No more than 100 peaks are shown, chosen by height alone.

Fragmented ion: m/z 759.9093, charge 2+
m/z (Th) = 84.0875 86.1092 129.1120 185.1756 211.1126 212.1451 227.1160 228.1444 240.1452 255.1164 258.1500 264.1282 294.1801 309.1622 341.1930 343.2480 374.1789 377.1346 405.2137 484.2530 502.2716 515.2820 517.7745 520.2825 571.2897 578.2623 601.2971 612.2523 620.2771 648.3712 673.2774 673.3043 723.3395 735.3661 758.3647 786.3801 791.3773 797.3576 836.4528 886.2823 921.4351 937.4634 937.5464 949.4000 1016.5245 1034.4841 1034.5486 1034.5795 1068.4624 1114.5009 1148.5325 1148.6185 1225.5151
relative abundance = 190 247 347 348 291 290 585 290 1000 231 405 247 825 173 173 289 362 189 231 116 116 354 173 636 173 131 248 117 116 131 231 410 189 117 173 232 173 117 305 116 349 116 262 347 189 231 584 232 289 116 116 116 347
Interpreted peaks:
mz,ion
258.1500,b3
294.1801,y2
405.2137,y3-18
502.2716,y4-18
515.2820,int(PTTSK)
517.7745,y9(2+)
520.2825,y4
648.3712,y5
836.4528,y7
1016.5245,y9-18
1034.5486,y9
Rank 1: ASVINPTTSKPEFK (85%) or ANAINPTTSKPEFK as its M+1 isotope (5%)
Modified residues: none
Elemental formula: C68H111N17O22
Monoisotopic mass: 1517.8090 Da
Intensity explained: 27%
Backbone bonds with an ion: 6 of 13
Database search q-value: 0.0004
Source protein: Leucine--tRNA ligase (leuS, A0A438ZK65)
Position in protein: 630-643
Taxon: Helicobacter pylori
Precursor neutral mass: 1517.804 Da
Order not shown by the fragments: A1-V3, I4-N5, P6-T7, T8-S9, P11-E12, F13-K14

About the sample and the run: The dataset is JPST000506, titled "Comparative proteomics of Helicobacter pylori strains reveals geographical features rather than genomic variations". Conditions of this sample: organism: Helicobacter pylori. The enzyme used for digestion was trypsin.